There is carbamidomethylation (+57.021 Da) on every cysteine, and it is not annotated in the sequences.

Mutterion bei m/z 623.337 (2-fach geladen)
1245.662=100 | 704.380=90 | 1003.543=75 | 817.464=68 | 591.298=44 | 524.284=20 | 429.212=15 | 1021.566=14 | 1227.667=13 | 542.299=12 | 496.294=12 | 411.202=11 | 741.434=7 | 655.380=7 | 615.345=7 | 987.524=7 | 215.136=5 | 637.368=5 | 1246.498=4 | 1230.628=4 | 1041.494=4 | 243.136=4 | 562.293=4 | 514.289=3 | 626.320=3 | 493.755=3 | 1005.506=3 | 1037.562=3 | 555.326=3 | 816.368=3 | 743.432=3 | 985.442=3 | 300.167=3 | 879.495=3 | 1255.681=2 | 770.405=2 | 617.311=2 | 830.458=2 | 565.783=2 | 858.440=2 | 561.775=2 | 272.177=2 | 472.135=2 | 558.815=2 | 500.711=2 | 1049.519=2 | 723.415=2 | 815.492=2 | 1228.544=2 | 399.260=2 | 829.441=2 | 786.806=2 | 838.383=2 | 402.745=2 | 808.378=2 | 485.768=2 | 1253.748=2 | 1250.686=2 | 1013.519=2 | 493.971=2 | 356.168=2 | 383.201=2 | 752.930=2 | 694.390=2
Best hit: ELWIIDEK(+72.02)K
Estimated confidence: 0.70
Also possible: ELWIIDEKK(+72.02) [0.20]
Protein's organism: Mus musculus | Neutral mass: 1244.659 Da
Identified fragments for the first candidate:
a2	215.136
b2	243.136
int. LW-CO	272.177
int. LW	300.167
b3-H2O	411.202
b3	429.212
b4-H2O	524.284
b4	542.299
y8^2	558.815
y4	591.298
b5-H2O	637.368
b5	655.380
y5	704.380
b6	770.405
y6	817.464
y7	1003.543
precursor	1245.662

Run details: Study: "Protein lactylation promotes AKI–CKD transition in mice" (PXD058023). Taxonomy: Mus musculus. Experimental condition: material: kidney. Proteins were proteolysed with trypsin. The instrument in this experiment was timsTOF Pro. Multiply charged fragments may be listed at their singly charged m/z, since the data were charge-deconvoluted.